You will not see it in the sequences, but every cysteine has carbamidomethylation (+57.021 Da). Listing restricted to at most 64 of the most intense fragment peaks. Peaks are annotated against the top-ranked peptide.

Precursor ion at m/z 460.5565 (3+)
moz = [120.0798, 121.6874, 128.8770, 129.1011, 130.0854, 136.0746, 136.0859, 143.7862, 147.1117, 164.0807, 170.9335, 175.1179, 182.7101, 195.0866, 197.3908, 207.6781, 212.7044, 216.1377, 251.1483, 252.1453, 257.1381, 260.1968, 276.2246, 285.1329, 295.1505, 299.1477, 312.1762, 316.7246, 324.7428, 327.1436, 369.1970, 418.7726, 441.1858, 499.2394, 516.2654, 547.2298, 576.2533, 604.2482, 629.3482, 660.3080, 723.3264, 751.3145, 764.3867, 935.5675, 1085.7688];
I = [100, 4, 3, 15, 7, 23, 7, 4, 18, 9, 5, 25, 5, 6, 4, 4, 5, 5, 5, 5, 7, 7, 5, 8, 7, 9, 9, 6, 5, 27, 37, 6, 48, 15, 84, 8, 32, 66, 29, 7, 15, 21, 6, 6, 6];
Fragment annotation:
175.12 y1 +R
312.18 y2 +H
369.20 y3 +G
516.27 y4 +F
629.35 y5 +I
164.08 b1 +(+26.02)-H
327.14 b2 +Y
441.19 b3 +N
604.25 b4 +Y
751.31 b5 +F
295.15 y2-NH3
499.24 y4-NH3
136.09 a1
299.15 a2
576.25 a4
195.09 internal GH
120.08 imm. F
136.07 imm. Y
Peptide matches: {"(+26.02)-HYNYFIFGHR": 0.90}
Modified residues: an acetaldehyde adduct on the N-terminus
Monoisotopic mass: 1378.6571 Da
Mass error: -6.8 ppm
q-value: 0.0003
Source protein: Metallophosphoesterase (Fjoh_0595, A5FME0)
Species: Flavobacterium johnsoniae
Order not shown by the fragments: none

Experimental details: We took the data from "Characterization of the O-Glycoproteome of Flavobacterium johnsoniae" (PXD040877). The sample is from Flavobacterium johnsoniae UW101. The digest was prepared with trypsin. Instrument: Orbitrap Fusion Lumos.